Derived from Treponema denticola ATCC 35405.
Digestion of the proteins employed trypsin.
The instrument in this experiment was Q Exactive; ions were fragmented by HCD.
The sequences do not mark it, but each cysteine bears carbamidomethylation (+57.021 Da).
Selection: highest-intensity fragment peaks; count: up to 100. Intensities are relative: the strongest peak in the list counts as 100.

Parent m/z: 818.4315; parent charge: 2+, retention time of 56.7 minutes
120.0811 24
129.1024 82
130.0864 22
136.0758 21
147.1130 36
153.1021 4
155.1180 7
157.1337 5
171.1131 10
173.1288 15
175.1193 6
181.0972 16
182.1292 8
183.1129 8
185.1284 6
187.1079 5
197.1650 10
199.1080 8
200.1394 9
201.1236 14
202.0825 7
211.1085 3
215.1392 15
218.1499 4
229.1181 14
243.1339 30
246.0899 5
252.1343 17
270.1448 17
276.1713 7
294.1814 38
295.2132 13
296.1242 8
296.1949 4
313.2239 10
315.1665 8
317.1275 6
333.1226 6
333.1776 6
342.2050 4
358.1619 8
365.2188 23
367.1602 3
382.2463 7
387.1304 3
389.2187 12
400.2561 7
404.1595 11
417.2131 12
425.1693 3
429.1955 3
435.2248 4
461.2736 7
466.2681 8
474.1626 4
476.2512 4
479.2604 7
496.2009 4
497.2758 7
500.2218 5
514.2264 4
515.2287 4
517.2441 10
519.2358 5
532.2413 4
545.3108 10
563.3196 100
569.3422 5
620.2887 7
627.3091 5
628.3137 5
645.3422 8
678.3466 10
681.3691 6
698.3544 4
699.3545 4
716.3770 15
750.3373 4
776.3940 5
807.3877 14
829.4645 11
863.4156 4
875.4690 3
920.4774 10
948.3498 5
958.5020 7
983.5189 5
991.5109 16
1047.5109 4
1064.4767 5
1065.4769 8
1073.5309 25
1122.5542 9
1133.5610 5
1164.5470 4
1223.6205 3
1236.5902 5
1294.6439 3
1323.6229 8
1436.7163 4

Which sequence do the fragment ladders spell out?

With a charge of 2+, the precursor at m/z 818.4315 amounts to 1634.848 Da as a neutral molecule.

y ladder, starting at 19.018 for water plus a proton, read from the C-terminus:
y1 147.1130: +128.0952 = K
y2 294.1814: +147.0684 = F
y3 365.2188: +71.0374 = A
y4 466.2681: +101.0493 = T
y5 563.3196: +97.0515 = P
y6 678.3466: +115.0270 = D
y7 807.3877: +129.0411 = E
y8 920.4774: +113.0897 = L/I
y9 991.5109: +71.0335 = A
y10 1122.5542: +131.0433 = M
y11 1236.5902: +114.0360 = N
y12 1323.6229: +87.0327 = S
y13 1436.7163: +113.0934 = L/I
Remaining mass between the last y ion and MH+: 199.14 = possibly A + K (order not shown)

From a start of one proton (1.007), the b ions read from the N-terminal end:
b2 200.1394: +199.1321 = possibly A + K (order not shown)
b3 313.2239: +113.0845 = L/I
b4 400.2561: +87.0322 = S
b6 645.3422: +245.0861 = possibly M + N (order not shown)
b7 716.3770: +71.0348 = A
b8 829.4645: +113.0875 = L/I
b9 958.5020: +129.0375 = E
b10 1073.5309: +115.0289 = D

Putting the steps together: <gap 199.1321>LSNMALEDPTAFK. This is not a full sequence. Any L could be I.

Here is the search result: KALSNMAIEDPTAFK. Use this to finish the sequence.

KA accounts for the 199.1321 gap (calc. 199.132).
The whole peptide comes to 1634.834 Da, against 1634.848 measured.

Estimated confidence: good
Annotation: [(120.0811, "imm F"), (129.1024, "y1-H2O"), (130.0864, "y1-NH3"), (147.1130, "y1"), (157.1337, "int. AL-CO"), (171.1131, "int. PT-CO"), (173.1288, "int. LS-CO"), (181.0972, "int. PT-H2O"), (182.1292, "b2-H2O"), (183.1129, "b2-NH3"), (185.1284, "int. AL"), (199.1080, "int. PT"), (200.1394, "b2"), (201.1236, "int. LS"), (202.0825, "int. SN"), (246.0899, "int. NM"), (252.1343, "int. PTA-H2O"), (270.1448, "int. PTA"), (276.1713, "y2-H2O"), (294.1814, "y2"), (295.2132, "b3-H2O"), (296.1949, "b3-NH3"), (313.2239, "b3"), (315.1665, "int. LSN"), (317.1275, "int. NMA"), (333.1226, "int. SNM"), (358.1619, "int. IED"), (365.2188, "y3"), (382.2463, "b4-H2O"), (400.2561, "b4"), (404.1595, "int. SNMA"), (417.2131, "int. PTAF"), (429.1955, "int. AIED"), (466.2681, "y4"), (497.2758, "b5-NH3"), (545.3108, "y5-H2O"), (563.3196, "y5"), (627.3091, "b12-H2O 2+"), (628.3137, "b6-NH3"), (645.3422, "b6"), (678.3466, "y6"), (699.3545, "b7-NH3"), (716.3770, "b7"), (807.3877, "y7"), (829.4645, "b8"), (920.4774, "y8"), (958.5020, "b9"), (991.5109, "y9"), (1073.5309, "b10"), (1122.5542, "y10"), (1236.5902, "y11"), (1323.6229, "y12"), (1436.7163, "y13")]
Apparently also in the isolation window: IEVEVSDIETGEGEK, charge 2, m/z 817.40; its peaks: b2 243.1339, y3 333.1776, b3 342.2050, y6 620.2887, y10 1064.4767